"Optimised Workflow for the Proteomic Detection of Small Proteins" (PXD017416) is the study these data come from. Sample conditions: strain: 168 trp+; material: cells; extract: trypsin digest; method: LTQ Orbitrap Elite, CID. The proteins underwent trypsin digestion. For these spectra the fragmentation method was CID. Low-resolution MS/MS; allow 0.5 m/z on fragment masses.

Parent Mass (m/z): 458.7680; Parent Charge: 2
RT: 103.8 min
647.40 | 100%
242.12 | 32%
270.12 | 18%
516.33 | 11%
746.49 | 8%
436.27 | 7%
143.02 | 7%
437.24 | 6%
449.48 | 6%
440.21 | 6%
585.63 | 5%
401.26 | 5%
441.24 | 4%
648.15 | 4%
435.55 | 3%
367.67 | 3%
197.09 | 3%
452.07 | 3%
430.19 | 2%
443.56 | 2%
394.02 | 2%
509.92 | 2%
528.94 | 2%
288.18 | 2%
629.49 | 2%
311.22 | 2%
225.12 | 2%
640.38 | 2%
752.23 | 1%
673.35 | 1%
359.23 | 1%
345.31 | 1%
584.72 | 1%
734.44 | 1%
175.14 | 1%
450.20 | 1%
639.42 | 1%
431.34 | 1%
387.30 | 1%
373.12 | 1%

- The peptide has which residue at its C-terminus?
  R, that is, arginine.

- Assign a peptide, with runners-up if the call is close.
  1. (+57.02)-LVMDLIR | 0.85

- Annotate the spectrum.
  y5 647.40; a2 242.12; b2 270.12; y4 or b4 516.33; y6 746.49; a1 143.02; y1 175.14

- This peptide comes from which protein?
  Large ribosomal subunit protein uL22 (rplV, P42060), residues 19 to 25.

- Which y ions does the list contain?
  y1, y5 and y6.

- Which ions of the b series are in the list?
  b2.